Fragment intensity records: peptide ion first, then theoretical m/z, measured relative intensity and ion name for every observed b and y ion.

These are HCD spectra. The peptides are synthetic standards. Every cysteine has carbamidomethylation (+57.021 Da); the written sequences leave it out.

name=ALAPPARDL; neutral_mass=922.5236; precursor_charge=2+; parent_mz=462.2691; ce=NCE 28
Peak|m/z (Th)|Relative intensity|annotation
1|132.102|1|y1+
2|185.128|37|b2+
3|247.129|1|y2+
4|256.166|9|b3+
5|286.164|5|y5++
6|334.690|100|y6++
7|353.218|1|b4+
8|370.208|5|y7++
9|403.230|1|y3+
10|474.267|2|y4+
11|571.320|48|y5+
12|668.373|65|y6+
13|739.410|26|y7+
14|792.436|1|b8+
15|852.494|1|y8+
$$$$

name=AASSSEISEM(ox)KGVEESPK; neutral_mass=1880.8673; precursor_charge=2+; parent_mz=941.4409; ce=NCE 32
Peak|m/z (Th)|Relative intensity|annotation
1|143.081|20|b2+
2|147.113|20|y1+
3|244.166|100|y2+
4|331.198|64|y3+
5|460.240|19|y4+
6|533.220|31|b6+
7|589.283|27|y5+
8|646.304|25|b7+
9|745.373|54|y7+
10|783.372|12|y14++
11|870.404|42|y16++
12|873.468|30|y8+
13|1020.503|29|y9+
14|1149.546|27|y10+
15|1236.578|92|y11+
16|1349.662|41|y12+
17|1652.768|14|y15+
$$$$

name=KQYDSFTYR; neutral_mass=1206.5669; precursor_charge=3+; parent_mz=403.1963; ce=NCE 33
Peak|m/z (Th)|Relative intensity|annotation
1|175.119|100|y1+
2|257.161|4|b2+
3|338.182|38|y2+
4|420.224|12|b3+
5|439.230|99|y3+
6|535.251|16|b4+
7|586.298|16|y4+
8|622.283|12|b5+
9|673.330|6|y5+
$$$$